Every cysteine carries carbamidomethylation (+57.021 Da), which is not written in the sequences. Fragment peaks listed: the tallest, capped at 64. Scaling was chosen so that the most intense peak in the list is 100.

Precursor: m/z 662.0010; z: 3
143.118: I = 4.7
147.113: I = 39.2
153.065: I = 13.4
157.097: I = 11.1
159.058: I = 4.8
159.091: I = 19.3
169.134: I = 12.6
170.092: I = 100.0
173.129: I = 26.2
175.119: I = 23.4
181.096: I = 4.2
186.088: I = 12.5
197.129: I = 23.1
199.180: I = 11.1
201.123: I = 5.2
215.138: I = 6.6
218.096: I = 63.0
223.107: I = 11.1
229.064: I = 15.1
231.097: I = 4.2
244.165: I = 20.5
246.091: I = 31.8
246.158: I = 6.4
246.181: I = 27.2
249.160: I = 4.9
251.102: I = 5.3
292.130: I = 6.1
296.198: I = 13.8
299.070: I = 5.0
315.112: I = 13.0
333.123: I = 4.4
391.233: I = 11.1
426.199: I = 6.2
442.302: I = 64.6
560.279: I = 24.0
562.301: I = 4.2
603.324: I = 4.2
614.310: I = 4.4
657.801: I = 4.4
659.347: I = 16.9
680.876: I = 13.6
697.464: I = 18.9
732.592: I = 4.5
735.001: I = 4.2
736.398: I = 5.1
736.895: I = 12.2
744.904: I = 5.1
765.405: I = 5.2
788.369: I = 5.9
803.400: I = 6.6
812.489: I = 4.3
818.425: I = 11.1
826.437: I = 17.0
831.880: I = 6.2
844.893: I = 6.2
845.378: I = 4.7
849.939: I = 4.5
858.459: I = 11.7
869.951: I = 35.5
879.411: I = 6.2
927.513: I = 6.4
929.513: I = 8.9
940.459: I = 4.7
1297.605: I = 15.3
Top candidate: NMSYQGFTKDN[+0.9840]GVVPVVK
Confidence in the match: 0.99
Chemical formula: C88H138N22O28S
Intensity explained: 53%
Bonds covered: 11 of 17
Source protein: Leucine--tRNA ligase, cytoplasmic (LARS1, Q9P2J5)
Residues the ladder does not order: N1-M2, G6-K9, G12-V14
Peak assignments: 147.113 = y(1)+, 246.181 = y(2)+, 173.129 = y(3)++, 442.302 = y(4)+, 697.464 = y(7)+, 812.489 = y(8)+, 927.513 = y(9)+, 680.876 = y(13)++, 744.904 = y(14)++, 826.437 = y(15)++, 869.951 = y(16)++, 246.091 = b(2)+, 333.123 = b(3)+, 736.398 = y(14)-NH3++, 229.064 = b(2)-NH3+, 315.112 = b(3)-H2O+, 218.096 = a(2)+, 157.097 = GV internal, 169.134 = VP-CO internal, 186.088 = QG internal, 197.129 = VP internal, 223.107 = SY-CO internal, 251.102 = SY internal, 292.130 = YQ internal, 296.198 = VVP internal

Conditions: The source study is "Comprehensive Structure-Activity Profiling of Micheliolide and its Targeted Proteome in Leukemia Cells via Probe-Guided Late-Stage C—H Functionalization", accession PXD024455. Source organism: Homo sapiens. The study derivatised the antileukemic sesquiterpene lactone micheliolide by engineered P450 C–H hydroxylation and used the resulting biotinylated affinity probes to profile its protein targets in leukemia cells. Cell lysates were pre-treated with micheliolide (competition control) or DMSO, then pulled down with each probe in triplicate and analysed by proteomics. Recorded for this sample: strain: M9-ENL1; material: cell lysate; extract: neutravidin pull-down with biotinylated micheliolide probe. Peptides were produced with trypsin as the protease. Run on Q Exactive Plus, fragmented with HCD.